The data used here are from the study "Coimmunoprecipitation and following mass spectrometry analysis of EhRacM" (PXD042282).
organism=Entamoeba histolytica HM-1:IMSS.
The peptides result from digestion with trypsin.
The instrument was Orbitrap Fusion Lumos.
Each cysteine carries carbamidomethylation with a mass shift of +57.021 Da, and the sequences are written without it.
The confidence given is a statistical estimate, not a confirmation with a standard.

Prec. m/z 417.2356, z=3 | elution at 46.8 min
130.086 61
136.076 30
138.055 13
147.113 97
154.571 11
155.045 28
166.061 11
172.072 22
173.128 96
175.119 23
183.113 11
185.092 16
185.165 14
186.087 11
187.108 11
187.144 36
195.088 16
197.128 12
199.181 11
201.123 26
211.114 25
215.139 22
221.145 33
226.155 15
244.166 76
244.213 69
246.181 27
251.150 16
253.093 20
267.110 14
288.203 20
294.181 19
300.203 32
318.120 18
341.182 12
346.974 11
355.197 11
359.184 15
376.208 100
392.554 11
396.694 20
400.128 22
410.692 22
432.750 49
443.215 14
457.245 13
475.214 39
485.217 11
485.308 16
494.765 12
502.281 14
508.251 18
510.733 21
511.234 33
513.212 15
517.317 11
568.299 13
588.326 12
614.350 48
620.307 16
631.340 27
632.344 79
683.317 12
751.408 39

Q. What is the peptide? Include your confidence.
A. {"GNTLIHELQPK": 0.99}

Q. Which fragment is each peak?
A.
  147.113 y1
  244.166 y2
  485.308 y4
  614.350 y5
  751.408 y6
  376.208 y6^2+
  432.750 y7^2+
  172.072 b2
  130.086 y1-17
  226.155 y2-18
  355.197 y3-17
  588.326 y10-17^2+
  155.045 b2-17
  494.765 b9-18^2+
  508.251 internal-HELQ

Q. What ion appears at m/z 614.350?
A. The peak at m/z 614.350 is y5: the last 5 residues (ELQPK), charge 1+.

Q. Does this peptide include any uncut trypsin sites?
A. No.

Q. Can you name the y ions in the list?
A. y1, y2, y4, y5, y6 and y7.